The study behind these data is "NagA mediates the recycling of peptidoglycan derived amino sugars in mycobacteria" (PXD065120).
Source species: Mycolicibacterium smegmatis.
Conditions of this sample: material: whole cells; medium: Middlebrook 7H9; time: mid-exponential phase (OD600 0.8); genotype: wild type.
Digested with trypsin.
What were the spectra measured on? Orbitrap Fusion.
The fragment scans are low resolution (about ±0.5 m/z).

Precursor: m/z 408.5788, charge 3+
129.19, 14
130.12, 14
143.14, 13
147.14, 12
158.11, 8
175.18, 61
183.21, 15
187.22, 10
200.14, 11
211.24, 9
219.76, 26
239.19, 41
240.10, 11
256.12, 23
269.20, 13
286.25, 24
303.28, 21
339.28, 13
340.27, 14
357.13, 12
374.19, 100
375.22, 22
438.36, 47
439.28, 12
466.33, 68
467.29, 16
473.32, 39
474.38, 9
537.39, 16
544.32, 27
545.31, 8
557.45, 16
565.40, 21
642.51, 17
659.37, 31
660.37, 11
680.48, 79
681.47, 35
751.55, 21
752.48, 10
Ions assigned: 175.18 [y1], 303.28 [y2], 374.19 [y3], 473.32 [y4], 544.32 [y5], 659.37 [y6], 256.12 [b2], 466.33 [b4], 565.40 [b5], 680.48 [b6], 751.55 [b7], 158.11 [y1-NH3], 239.19 [b2-NH3], 438.36 [a4], 375.22 [y3 M+1], 467.29 [b4 M+1], 474.38 [y4 M+1], 545.31 [y5 M+1], 660.37 [y6 M+1], 681.47 [b6 M+1], 752.48 [b7 M+1]
Match: VRPIVDAVAQR (near certain)
Modifications: none
Molecular formula: C53H94N18O15
Share of listed intensity explained: 72%
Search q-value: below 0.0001
Protein match: Histidinol dehydrogenase (hisD, A0QX81)
Organism: Mycolicibacterium smegmatis
Observed mass: 1222.715 Da